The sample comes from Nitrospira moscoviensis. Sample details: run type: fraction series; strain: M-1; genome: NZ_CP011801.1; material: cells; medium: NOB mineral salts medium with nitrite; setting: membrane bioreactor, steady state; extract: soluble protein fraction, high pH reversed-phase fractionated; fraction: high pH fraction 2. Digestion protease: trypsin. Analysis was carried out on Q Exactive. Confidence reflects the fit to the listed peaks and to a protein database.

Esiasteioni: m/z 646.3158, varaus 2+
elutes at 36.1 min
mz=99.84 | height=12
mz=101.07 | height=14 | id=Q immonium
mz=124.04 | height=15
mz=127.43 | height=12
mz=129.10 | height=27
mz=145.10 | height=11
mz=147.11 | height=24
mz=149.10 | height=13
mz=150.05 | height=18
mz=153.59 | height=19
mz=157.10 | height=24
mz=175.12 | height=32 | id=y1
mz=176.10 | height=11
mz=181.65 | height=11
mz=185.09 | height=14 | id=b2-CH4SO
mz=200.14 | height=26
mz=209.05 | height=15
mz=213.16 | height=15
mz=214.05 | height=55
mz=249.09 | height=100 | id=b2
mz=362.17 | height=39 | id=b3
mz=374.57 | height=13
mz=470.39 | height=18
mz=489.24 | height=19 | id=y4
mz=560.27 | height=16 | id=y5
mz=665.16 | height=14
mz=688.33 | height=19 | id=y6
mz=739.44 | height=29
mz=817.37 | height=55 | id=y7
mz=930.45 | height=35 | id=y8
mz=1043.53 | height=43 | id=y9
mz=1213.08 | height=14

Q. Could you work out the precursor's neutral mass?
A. 1290.617 Da, calculated as (m/z − 1.00728) × 2.

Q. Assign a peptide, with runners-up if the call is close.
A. TM[+15.9949]LIEQAENAR, probability 0.99

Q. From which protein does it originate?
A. DNA polymerase I (polA, A0A0K2GIU7), residues 223 to 233.

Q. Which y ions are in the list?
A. y1, y4, y5, y6, y7, y8 and y9.

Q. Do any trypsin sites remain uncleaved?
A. No site was missed.

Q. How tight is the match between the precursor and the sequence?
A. m/z calculated: 646.3192. Resulting error: -5.2 ppm.